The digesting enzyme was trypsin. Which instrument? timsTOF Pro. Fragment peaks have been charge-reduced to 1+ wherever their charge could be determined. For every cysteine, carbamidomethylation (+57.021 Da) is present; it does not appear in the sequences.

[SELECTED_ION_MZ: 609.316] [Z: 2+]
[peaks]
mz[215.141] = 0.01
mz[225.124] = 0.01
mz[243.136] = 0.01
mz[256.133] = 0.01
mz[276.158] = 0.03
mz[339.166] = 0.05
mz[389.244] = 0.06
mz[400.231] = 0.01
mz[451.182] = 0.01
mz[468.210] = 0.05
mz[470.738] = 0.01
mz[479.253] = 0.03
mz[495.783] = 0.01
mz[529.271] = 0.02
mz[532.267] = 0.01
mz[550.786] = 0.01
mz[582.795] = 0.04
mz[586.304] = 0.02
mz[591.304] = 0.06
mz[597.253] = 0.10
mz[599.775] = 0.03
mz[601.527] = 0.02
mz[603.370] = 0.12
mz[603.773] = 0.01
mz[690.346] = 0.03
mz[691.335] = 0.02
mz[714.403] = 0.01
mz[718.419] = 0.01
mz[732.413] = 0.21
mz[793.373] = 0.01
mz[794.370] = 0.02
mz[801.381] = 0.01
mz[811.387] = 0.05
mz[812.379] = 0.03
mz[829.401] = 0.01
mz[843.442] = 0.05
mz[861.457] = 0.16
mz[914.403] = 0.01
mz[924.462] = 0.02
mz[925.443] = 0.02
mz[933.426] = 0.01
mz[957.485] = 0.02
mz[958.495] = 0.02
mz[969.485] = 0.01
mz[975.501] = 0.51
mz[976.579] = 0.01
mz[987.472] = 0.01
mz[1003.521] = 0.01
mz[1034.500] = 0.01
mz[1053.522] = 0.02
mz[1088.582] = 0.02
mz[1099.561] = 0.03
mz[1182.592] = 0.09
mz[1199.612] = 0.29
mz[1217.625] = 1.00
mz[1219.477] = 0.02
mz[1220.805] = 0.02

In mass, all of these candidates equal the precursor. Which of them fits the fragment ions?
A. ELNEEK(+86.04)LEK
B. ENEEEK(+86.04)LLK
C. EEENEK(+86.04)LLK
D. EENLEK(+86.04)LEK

A
Tally of matched b and y ions: 9 for A, 1 for B, 1 for C and 6 for D.

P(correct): 90%
Labelled peaks: parent at 1217.63, y_7 at 975.50, y_5 at 732.41, y_6 at 861.46, y_4 at 603.37, b_5-18 at 597.25, y_3 at 389.24, b_3-18 at 339.17, y_6-18 at 843.44, b_4-18 at 468.21, b_6-18 at 811.39, y_7-18^2+ at 479.25, b_6-17 at 812.38, y_2 at 276.16, b_8-18 at 1053.52, y_8 at 1088.58, b_7-18 at 924.46, y_7-18 at 957.49, b_7-17 at 925.44, y_5-18 at 714.40, b_6 at 829.40, a_2 at 215.14, b_2-18 at 225.12, b_2 at 243.14